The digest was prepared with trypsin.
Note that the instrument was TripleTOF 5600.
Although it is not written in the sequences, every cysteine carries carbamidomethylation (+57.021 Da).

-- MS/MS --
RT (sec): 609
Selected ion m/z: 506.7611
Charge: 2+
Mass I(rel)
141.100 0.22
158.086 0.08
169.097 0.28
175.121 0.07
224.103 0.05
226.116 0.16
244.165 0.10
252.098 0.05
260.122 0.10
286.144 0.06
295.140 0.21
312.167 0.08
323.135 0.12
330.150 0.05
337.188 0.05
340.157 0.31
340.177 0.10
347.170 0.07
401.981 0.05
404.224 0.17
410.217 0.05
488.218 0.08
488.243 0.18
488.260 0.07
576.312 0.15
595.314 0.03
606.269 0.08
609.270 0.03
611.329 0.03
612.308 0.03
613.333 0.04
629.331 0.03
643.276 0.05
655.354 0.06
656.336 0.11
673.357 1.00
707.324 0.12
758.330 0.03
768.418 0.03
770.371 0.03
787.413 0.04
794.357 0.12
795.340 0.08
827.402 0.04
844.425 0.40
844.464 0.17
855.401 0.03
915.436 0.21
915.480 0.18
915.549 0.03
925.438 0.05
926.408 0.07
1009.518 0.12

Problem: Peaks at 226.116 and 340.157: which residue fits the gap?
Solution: The spacing of 114.041 matches asparagine (N), whose residue mass is 114.043.

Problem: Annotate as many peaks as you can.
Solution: 141.100 -> a2, 158.086 -> y1-NH3, 169.097 -> b2, 175.121 -> y1, 226.116 -> b3, 260.122 -> int(TGT), 312.167 -> a4, 323.135 -> b4-NH3, 337.188 -> y7^2, 340.157 -> b4, 404.224 -> y4, 488.243 -> y5-NH3, 576.312 -> y6, 655.354 -> y7-H2O, 656.336 -> y7-NH3, 673.357 -> y7, 770.371 -> y8-NH3, 787.413 -> y8, 827.402 -> y9-NH3, 844.425 -> y9, 915.480 -> y10

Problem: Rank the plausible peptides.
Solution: PAGNPATGTAR
Est. probability: 0.99

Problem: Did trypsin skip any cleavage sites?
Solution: Missed cleavages: none.

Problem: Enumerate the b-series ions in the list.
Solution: b2, b3 and b4.

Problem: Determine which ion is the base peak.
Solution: It is y7 at m/z 673.357: the last 7 residues (PATGTAR), charge 1+.

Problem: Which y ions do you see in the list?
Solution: y1, y4, y6, y7, y8, y9 and y10.